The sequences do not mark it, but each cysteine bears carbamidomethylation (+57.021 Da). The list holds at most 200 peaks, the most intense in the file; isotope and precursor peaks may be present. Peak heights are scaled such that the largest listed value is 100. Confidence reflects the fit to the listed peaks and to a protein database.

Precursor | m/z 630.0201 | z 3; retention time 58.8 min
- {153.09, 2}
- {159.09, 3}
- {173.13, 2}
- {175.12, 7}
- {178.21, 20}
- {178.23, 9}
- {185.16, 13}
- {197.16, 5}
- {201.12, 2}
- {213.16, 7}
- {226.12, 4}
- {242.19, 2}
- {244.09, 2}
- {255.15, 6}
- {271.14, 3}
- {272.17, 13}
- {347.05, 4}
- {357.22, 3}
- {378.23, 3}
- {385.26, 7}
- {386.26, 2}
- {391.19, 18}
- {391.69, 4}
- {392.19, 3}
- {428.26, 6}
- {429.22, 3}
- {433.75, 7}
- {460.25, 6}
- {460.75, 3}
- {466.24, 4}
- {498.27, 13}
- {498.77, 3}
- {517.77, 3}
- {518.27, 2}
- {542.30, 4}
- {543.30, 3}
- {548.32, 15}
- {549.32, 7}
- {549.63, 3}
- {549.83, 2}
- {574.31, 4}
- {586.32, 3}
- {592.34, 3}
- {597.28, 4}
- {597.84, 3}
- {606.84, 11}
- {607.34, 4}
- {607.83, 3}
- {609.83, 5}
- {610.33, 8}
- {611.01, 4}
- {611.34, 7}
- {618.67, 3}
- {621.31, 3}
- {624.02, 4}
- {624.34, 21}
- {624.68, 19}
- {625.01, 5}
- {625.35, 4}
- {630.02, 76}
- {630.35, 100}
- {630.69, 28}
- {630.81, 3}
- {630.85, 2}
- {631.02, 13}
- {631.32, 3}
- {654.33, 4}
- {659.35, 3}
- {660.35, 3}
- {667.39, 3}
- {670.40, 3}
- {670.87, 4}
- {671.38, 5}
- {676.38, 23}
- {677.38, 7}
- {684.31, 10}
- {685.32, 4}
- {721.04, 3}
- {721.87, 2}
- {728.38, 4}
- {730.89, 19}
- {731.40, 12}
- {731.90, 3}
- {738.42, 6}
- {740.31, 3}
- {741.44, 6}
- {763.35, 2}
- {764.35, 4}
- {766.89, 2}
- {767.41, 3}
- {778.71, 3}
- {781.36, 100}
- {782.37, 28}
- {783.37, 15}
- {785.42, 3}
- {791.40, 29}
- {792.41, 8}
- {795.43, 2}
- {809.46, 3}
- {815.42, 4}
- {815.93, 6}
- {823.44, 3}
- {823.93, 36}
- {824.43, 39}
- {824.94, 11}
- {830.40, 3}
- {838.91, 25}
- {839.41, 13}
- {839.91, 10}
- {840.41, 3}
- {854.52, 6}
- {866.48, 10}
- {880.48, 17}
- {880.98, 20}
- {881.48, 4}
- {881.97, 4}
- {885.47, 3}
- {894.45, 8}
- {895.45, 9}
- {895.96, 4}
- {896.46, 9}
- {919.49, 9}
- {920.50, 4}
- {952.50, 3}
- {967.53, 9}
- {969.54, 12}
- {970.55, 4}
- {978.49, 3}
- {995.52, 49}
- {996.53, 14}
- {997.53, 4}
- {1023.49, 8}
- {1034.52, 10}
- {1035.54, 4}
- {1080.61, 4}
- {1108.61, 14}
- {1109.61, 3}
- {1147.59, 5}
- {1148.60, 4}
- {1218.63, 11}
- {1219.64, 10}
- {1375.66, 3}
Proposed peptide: KLWK[GG]ALDKDQYLPR
Confidence in the match: 99%
PTMs: a diglycine remnant of ubiquitin on K4
Calculated mass: 1887.0367 Da
Precursor error: +1.0 ppm
Intensity explained: 53%
Bonds covered: 13 of 13
Protein's organism: Homo sapiens
Order not shown by the fragments: none
Matched peaks:
Imm-W 159.09
y1+ 175.12
b2+ 242.19
y2-NH3+ 255.15
y2+ 272.17
y3+ 385.26
y3+ isotope 386.26
b3+ 428.26
y7++ 460.25
y8++ 517.77
y8++ isotope 518.27
internal-LWK[GG] 542.30
y4+ 548.32
y4+ isotope 549.32
y12+++ 549.63
y9++ 574.31
b9-H2O++ 597.84
b9++ 606.84
b9++ isotope 607.34
y10++ 609.83
parent-H2O+++ 624.02
parent-NH3+++ 624.34
parent-NH3+++ isotope 624.68
parent+++ 630.02
parent+++ isotope 630.35
parent+++ 2nd isotope 630.69
parent+++ 3rd isotope 631.02
y5-NH3+ 659.35
y5-NH3+ isotope 660.35
b4+ 670.40
b10++ 670.87
b10++ isotope 671.38
y5+ 676.38
y5+ isotope 677.38
y11++ 730.89
y11++ isotope 731.40
y11++ 2nd isotope 731.90
b5+ 741.44
y6+ 791.40
y6+ isotope 792.41
y12-NH3++ 815.42
y12-NH3++ isotope 815.93
y12++ 823.93
y12++ isotope 824.43
y12++ 2nd isotope 824.94
b6+ 854.52
y13++ 880.48
y13++ isotope 880.98
y13++ 2nd isotope 881.48
y7+ 919.49
y7+ isotope 920.50
b7+ 969.54
b7+ isotope 970.55
y8+ 1034.52
b8-NH3+ 1080.61
y10+ 1218.63
y10+ isotope 1219.64

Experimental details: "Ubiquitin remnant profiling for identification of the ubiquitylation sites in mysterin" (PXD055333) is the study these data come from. Sample species: Homo sapiens. Sample conditions: strain: HEK293T; material: cells; genotype: mysterin wild type overexpression; extract: K-ε-GG ubiquitin remnant peptide enrichment. Protease for the digest: trypsin. Instrument: Orbitrap Fusion Lumos (fragmentation by HCD).